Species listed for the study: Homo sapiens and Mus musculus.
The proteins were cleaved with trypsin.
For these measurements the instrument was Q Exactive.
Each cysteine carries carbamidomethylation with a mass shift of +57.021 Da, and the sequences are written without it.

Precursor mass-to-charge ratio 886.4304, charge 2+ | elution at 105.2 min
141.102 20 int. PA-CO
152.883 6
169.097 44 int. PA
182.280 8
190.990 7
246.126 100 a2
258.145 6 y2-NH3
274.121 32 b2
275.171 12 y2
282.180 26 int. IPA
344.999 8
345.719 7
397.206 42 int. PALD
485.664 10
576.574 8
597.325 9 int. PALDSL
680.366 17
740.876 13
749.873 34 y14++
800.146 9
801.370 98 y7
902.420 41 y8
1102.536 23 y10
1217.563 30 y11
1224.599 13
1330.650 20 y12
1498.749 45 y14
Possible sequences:
1. CIPALDSLTPANEDQK (confidence 90%)
Modifications: only the fixed ones
Molecular formula: C74H122N20O28S
Species: Homo sapiens
Neutral mass: 1770.846 Da
Order not fixed by the main ion series: C1-I2, P3-A4, S7-L8, P10-D14, Q15-K16